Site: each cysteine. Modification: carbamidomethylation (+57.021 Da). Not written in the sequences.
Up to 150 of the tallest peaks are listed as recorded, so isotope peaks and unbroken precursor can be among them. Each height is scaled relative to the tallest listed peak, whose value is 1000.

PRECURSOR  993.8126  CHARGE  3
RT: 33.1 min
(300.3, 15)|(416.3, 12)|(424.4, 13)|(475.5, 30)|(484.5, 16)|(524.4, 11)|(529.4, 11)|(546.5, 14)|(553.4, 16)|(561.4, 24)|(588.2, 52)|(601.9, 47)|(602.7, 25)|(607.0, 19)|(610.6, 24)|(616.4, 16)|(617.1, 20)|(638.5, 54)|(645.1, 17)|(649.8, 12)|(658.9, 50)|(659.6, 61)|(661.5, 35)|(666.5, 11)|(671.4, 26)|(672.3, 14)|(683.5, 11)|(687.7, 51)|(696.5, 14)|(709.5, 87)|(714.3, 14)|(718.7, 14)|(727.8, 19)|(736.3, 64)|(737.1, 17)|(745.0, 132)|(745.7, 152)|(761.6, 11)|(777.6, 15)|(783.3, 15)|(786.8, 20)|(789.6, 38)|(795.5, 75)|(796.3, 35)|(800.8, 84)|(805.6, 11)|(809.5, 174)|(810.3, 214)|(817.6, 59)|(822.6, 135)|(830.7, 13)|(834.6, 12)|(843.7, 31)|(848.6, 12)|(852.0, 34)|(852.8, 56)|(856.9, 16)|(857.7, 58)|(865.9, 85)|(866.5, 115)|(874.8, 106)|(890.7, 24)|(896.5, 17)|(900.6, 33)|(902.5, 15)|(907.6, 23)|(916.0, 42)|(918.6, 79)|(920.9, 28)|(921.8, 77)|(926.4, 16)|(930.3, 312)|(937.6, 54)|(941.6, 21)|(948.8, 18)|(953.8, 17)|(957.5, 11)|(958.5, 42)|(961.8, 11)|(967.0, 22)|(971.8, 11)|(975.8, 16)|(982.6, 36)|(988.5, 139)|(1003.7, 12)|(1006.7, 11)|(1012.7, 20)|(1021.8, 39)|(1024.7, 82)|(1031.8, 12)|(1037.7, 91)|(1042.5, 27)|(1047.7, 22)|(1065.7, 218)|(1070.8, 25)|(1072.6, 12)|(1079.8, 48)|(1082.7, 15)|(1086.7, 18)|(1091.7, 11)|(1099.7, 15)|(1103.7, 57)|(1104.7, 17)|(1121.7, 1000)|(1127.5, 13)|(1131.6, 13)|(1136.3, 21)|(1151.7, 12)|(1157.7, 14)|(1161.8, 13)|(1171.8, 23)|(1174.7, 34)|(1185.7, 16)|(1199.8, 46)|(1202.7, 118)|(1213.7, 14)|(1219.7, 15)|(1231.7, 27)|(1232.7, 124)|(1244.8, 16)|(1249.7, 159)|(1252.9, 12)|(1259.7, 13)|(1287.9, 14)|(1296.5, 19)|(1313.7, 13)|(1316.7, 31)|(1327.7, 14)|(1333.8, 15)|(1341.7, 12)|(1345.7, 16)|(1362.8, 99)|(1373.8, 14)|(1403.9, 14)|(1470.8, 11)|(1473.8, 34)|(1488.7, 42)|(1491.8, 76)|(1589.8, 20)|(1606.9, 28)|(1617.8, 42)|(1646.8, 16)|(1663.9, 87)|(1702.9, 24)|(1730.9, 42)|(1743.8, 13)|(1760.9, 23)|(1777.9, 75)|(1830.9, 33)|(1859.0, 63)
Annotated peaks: y10+ at 1121.7, b16++ at 930.3, b9+ at 1065.7, b14++ at 809.5, y11+ at 1249.7, y7+ at 822.6, b13++ at 745.0, y11-NH3+ at 1232.7, b10+ at 1202.7, y12+ at 1362.8, a9+ at 1037.7, y15+ at 1663.9, y6+ at 709.5, b15++ at 865.9, b14-H2O++ or b14-NH3++ at 800.8, y9+ at 1024.7, b8+ at 918.6, y13+ at 1491.8, y16+ at 1777.9, b16+ at 1859.0, b7+ at 817.6, y10-H2O+ at 1103.7, y8+ at 937.6, y5+ at 638.5, b11++ at 658.9, b19++ at 1079.8, b10++ at 601.9, b13+ at 1488.7, b15+ at 1730.9, b14+ at 1617.8, b5+ at 661.5, y13-H2O+ at 1473.8, a10+ at 1174.7, b8-H2O+ at 900.6, b11+ at 1316.7, y4+ at 475.5, y14+ at 1606.9, y11-H2O+ at 1231.7, y10++ at 561.4, b21++ at 1171.8, b9-H2O+ at 1047.7, b20++ at 1136.3, y10-H2O+ M+1 at 1104.7
Proposed sequence: FEIRDGVTFHNGDELQPSDIAYSVNR (firm, 99%)
Modified residues: none; Elemental formula: C130H195N37O44; Calculated monoisotopic mass: 2978.4159 Da; Precursor mass error: +0.0 ppm; Intensity explained: 59%; Cleavages seen: 17 of 25; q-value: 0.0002; Neutral mass: 2978.416 Da; Order not fixed by the main ion series: F1-D5, G6-V7, S23-R26

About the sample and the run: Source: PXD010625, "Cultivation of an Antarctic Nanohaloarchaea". Conditions of this sample: run type: fraction series; organism: Candidatus Nanohaloarchaeum antarcticus with Halorubrum lacusprofundi (enrichment co-culture); material: cells (whole cell protein extract); extract: SDS-PAGE gel slice, in-gel trypsin digest; fraction: gel slice 52-95 kDa. The protein sample was treated with trypsin for digestion. The mass spectrometer was Orbitrap Fusion Lumos. The fragment scans are low resolution (about ±0.5 m/z).